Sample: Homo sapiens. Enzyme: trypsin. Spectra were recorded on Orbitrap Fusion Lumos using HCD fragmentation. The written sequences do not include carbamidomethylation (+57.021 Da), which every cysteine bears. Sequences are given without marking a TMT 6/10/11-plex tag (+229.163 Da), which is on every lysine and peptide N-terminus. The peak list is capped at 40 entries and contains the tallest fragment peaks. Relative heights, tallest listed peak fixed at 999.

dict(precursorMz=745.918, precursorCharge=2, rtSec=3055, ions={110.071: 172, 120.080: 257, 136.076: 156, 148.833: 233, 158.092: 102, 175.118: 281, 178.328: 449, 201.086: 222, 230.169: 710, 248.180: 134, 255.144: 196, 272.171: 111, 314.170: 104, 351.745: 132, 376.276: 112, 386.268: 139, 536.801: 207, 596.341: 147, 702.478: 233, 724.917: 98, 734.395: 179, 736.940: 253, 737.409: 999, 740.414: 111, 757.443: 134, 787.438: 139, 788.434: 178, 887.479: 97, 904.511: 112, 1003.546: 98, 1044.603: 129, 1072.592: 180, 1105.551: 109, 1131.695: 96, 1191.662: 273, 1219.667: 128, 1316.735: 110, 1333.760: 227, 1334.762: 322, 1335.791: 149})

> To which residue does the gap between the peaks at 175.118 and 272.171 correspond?
Gap 97.053: proline (P), residue mass 97.053.

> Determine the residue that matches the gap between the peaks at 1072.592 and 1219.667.
It works out to 147.075, which fits phenylalanine (F) (residue mass 147.068).

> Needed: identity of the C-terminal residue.
Arginine, written R.

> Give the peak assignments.
  175.118 y1
  272.171 y2
  734.395 y6
  1105.551 y9
  386.268 b1
  757.443 b4
  904.511 b5
  1072.592 b7
  536.801 b7++
  1219.667 b8
  1316.735 b9
  158.092 y1-NH3
  255.144 y2-NH3
  740.414 b4-NH3
  887.479 b5-NH3
  1044.603 a7
  1191.662 a8
  737.409 precursor-NH3++
  120.080 F immonium
  230.169 tag ion

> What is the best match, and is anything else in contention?
RLEEFPAFPR, almost certain, 99%